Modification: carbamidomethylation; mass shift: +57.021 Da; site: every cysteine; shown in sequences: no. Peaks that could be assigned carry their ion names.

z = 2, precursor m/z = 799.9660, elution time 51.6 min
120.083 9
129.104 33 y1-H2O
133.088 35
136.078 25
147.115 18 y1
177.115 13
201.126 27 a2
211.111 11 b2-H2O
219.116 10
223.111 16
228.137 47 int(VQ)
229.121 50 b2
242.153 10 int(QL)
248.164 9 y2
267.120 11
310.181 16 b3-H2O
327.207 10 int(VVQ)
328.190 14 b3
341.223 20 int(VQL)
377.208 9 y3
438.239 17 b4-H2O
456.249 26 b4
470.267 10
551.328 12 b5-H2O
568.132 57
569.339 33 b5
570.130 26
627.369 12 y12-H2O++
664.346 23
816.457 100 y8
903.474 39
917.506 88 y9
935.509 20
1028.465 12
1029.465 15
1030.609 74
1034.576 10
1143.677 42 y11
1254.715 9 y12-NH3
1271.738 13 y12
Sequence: EVVQLITPGTAIETK
Estimated confidence: very strong, 99%
Other possibilities: none
Modified residues: none; Theoretical neutral mass: 1597.8927 Da; Matched intensity: 61%; Backbone bonds with an ion: 9 of 14; Protein: DNA mismatch repair protein MutS (mutS, A0AAW9K4J7); Taxon: Carnobacterium maltaromaticum; Observed mass: 1597.917 Da; Residues the ladder does not order: E1-V2, P8-I12

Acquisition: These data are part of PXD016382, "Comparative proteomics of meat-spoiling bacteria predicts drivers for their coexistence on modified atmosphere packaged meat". Peptides were produced with trypsin as the protease. Peptides were fragmented with HCD and the spectra were recorded on Q Exactive HF-X.